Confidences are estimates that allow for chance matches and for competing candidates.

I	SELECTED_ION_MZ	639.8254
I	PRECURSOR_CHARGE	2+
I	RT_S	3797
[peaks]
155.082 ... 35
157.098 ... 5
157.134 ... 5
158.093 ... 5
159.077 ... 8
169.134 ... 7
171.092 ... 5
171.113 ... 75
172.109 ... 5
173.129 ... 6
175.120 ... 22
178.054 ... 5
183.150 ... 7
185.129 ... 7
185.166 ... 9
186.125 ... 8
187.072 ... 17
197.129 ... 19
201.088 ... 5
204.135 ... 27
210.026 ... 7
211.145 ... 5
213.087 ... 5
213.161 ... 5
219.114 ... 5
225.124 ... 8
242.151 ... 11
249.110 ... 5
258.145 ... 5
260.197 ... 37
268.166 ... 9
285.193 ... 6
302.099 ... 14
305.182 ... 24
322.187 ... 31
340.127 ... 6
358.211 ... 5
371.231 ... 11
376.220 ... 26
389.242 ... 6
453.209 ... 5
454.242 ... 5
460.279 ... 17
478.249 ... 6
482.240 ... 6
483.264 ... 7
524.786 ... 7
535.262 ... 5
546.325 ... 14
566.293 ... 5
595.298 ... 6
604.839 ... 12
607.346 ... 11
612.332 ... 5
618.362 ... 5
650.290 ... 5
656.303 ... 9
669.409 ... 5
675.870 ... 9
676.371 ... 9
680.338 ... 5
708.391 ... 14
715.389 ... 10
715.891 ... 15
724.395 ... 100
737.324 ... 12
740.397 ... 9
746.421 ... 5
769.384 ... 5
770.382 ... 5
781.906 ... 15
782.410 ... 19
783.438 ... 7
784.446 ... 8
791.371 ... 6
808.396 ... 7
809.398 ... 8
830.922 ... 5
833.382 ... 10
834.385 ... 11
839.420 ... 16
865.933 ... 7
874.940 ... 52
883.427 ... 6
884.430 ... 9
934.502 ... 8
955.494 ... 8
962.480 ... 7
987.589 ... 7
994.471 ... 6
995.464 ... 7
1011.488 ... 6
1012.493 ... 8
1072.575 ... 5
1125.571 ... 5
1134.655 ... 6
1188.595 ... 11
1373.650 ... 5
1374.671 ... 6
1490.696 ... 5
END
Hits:
- GPLQNLSDHLAN (0.90)
Cleavages seen: 7 of 11 | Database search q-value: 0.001 | Observed mass: 1277.636 Da | Peptide ends: one end was not made by the enzyme
Peak identities:
b2: 155.082
y2-17: 187.072
b3: 268.166
y4: 454.242
y6: 656.303
y7: 769.384
y8: 883.427
b9: 962.480
y9-17: 994.471
y9: 1011.488

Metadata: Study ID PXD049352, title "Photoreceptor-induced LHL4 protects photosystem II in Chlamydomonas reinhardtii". The material is from Chlamydomonas reinhardtii. Digested with trypsin. Spectrometer: Orbitrap Exploris 480.